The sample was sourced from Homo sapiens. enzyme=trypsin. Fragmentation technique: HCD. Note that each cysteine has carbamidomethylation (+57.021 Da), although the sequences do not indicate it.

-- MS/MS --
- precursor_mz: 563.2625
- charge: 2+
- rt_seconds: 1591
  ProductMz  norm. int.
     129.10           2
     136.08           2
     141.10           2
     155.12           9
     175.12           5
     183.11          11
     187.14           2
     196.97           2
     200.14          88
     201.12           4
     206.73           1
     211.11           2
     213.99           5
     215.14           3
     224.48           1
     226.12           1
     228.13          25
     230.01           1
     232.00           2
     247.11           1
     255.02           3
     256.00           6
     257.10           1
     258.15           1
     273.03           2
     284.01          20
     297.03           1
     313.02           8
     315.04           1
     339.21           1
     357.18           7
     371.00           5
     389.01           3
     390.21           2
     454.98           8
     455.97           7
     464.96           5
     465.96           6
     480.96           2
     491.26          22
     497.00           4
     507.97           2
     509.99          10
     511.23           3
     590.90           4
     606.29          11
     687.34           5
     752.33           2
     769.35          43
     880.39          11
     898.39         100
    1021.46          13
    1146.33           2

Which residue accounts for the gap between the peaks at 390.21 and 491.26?
The gap equals 101.05 and corresponds to threonine (T), which has a residue mass of 101.05.

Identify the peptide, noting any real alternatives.
NIEYDTNTR (confident)

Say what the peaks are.
- 898.39: y7
- 200.14: a2
- 769.35: y6
- 228.13: b2
- 491.26: y4
- 606.29: y5
- 880.39: y7-H2O
- 357.18: b3
- 175.12: y1
- 211.11: b2-NH3
- 390.21: y3
- 136.08: imm. Y

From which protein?
DDB1- and CUL4-associated factor 10 (DCAF10, Q5QP82), residues 258 to 266.

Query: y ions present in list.
y1, y3, y4, y5, y6 and y7.

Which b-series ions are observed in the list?
b2 and b3.